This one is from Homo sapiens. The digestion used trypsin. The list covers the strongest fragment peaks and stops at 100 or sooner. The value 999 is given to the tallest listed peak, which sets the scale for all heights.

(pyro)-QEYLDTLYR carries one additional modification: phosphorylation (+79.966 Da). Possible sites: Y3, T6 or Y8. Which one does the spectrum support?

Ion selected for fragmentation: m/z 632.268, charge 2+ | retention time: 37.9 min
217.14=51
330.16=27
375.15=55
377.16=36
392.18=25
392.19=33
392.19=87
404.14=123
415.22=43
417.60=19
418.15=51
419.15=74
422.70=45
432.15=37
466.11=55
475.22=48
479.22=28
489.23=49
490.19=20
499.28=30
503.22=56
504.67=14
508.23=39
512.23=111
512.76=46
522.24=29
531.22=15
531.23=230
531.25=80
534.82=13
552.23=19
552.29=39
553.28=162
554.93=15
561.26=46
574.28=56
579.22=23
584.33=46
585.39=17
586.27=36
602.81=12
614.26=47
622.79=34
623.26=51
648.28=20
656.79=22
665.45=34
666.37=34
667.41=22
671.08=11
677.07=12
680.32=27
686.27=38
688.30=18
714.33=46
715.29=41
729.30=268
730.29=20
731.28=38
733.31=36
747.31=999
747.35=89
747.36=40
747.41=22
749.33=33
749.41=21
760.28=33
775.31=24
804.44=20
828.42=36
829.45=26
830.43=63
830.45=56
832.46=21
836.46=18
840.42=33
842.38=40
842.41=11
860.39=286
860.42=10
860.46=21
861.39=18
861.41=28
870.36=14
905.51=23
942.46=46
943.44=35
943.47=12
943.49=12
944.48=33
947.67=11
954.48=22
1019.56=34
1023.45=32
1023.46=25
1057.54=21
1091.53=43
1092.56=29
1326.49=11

Looking at y2 at 418.15, y3 at 531.23 and b6 at 733.31, the match is with Y8, not with T6. Agreement with y3 at 531.23, y5 at 747.31 and y6 at 860.39 is found for Y8 but not for Y3. The modification is on Y8: (pyro)-QEYLDTLY(ph)R.

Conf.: very high
Fragment annotation: 418.15 [y2], 531.23 [y3], 747.31 [y5], 860.39 [y6], 1023.46 [y7], 512.23 [y7 2+], 404.14 [b3], 733.31 [b6], 614.26 [y4-H2O], 729.30 [y5-H2O], 730.29 [y5-NH3], 842.38 [y6-H2O], 503.22 [y7-H2O 2+], 715.29 [b6-H2O], 623.26 [precursor-H2O 2+]